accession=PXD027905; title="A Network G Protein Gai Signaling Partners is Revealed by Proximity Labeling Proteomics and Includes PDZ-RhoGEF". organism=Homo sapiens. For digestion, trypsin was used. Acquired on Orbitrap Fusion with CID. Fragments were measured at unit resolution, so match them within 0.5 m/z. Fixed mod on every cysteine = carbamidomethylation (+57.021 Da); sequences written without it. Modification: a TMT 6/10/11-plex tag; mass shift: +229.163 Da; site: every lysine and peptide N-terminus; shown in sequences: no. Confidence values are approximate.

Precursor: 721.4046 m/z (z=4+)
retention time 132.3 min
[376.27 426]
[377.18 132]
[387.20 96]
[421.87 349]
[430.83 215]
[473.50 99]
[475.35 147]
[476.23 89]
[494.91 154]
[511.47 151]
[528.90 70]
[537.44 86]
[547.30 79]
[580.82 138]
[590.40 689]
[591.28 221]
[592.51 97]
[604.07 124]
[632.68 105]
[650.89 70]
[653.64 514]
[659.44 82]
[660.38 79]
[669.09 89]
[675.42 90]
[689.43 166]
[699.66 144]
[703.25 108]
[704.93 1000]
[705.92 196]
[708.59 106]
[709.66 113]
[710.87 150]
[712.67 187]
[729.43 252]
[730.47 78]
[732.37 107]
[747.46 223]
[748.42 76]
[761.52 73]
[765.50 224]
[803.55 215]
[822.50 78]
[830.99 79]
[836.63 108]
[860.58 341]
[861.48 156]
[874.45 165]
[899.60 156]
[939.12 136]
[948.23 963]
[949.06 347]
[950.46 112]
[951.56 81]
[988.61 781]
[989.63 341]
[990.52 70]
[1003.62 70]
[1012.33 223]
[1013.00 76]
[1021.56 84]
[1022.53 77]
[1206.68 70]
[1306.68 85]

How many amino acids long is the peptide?
Residues: 23.

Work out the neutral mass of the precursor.
2881.589 Da; that is (m/z − 1.00728) times 4.

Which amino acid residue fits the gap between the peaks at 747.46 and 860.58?
The interval measures 113.12 and matches leucine or isoleucine (L/I), residue mass 113.08.

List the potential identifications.
TTDISIQPPSAQLEVQAGQVDVK (99%)

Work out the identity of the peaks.
  948.23 y16++
  988.61 b7+
  590.40 y3+
  376.27 y1+
  989.63 b7+ isotope
  860.58 b6+
  729.43 b5-H2O+
  1012.33 y17++
  747.46 b5+
  591.28 y3+ isotope
  689.43 y4+
  874.45 y6+
  861.48 b6+ isotope
  899.60 y15++
  475.35 y2+
  939.12 y16-H2O++
  377.18 y1+ isotope
  473.50 y7++
  537.44 y8++
  547.30 b3+
  730.47 b5-H2O+ isotope
  748.42 b5+ isotope

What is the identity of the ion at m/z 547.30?
The peak at m/z 547.30 is b3+: the first 3 residues (TTD), charge 1+.

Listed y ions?
y1, y2, y3, y4, y6, y7, y8, y15, y16 and y17.